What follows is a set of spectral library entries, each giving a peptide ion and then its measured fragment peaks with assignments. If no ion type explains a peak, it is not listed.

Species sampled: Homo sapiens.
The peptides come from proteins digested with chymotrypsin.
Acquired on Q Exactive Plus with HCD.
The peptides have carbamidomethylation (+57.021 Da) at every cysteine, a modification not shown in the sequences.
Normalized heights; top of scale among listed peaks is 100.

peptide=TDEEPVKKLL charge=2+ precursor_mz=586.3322
102.055	12	imm E
132.102	12	y1
169.134	8	internal-PV-CO
189.087	29	a2
197.128	11	internal-PV
199.071	6	b2-H2O
217.082	100	b2
231.097	8	internal-EE-CO
241.081	11	internal-EE-H2O
245.076	14	internal-DE
245.186	19	y2
257.196	14	internal-KK
259.092	26	internal-EE
325.223	25	internal-PVK
328.113	11	b3-H2O
346.124	54	b3
349.252	14	y6^2+
373.280	21	y3
374.120	9	internal-DEE
404.769	10	y7-H2O^2+
447.169	6	a4
453.318	21	internal-PVKK
457.154	7	b4-H2O
469.289	19	y8-H2O^2+
475.166	21	b4
478.294	15	y8^2+
501.375	19	y4
511.778	12	b9-H2O^2+
520.784	20	b9^2+
535.809	16	y9^2+
566.402	30	internal-PVKKL
577.326	8	p-H2O^2+
697.496	70	y6
808.527	11	y7-H2O
826.546	9	y7
927.479	20	b8
955.584	10	y8
Assignment confidence: 99%

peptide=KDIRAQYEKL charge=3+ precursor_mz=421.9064
101.071	14	imm Q
102.055	34	imm E
132.102	100	y1
136.075	94	imm Y
227.100	17	b2-NH3
260.197	34	y2
348.195	27	b6-NH3^2+
371.226	14	y3-H2O
416.230	61	p-NH3^3+
438.238	13	b7^2+
454.252	47	y7^2+
494.246	30	b8-NH3^2+
501.788	14	y8-H2O^2+
502.282	13	y8-NH3^2+
502.762	21	b8^2+
510.796	40	y8^2+
559.303	25	y9-H2O^2+
559.798	25	y9-NH3^2+
568.307	82	y9^2+
695.387	16	b6-NH3
987.481	14	b8-NH3
1004.508	35	b8
Assignment confidence: 99%